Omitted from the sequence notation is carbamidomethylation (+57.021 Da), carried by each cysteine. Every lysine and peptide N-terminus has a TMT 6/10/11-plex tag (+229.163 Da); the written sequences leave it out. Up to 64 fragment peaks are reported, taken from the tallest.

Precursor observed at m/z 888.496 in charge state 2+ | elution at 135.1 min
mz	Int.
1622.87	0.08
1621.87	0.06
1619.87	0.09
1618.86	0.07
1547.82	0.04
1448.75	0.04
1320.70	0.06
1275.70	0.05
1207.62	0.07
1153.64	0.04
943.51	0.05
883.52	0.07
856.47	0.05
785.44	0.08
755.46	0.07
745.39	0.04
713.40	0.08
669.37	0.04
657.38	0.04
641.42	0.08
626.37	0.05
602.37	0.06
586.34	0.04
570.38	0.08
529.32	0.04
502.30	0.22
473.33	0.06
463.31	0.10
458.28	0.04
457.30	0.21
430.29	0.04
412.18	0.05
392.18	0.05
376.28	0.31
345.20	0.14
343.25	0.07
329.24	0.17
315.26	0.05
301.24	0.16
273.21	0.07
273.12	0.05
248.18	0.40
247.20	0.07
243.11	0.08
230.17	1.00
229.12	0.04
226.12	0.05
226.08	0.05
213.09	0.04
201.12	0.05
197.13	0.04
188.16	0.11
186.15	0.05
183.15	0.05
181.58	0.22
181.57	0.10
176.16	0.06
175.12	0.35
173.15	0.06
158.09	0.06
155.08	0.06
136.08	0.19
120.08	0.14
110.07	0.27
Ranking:
1. VQLANQIYDLVDR	99%
Modified residues: only the fixed ones
Molecular formula: C76[13C]4H131N20[15N]O24
Calculated mass: 1774.9780 Da
Backbone bonds with an ion: 8 of 12
Source protein: Inhibitor of growth protein 3 (Ing3, Q8VEK6)
Residues: 80-92
Organism: Mus musculus
Explained peaks: y1 175.12, y4 502.30, b1 329.24, b2 457.30, b3 570.38, b4 641.42, b5 755.46, b6 883.52, y1-17 158.09, y2-17 273.12, a1 301.24, int IYD 392.18, immonium Y 136.08, whole tag 230.17

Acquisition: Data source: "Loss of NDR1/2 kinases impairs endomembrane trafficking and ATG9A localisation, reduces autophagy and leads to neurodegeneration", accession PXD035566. Species: Mus musculus. Experimental condition: strain: C57BL/6J background; material: hippocampus; time: postnatal day 20; extract: total proteome (phospho-enrichment flow-through), high-pH reversed-phase fraction; tmt mix: 5 control and 5 Ndr1/2 double knockout hippocampi; fraction: high-pH fraction 4. Digestion of the proteins employed trypsin. Spectra from Orbitrap Eclipse, fragmentation method HCD.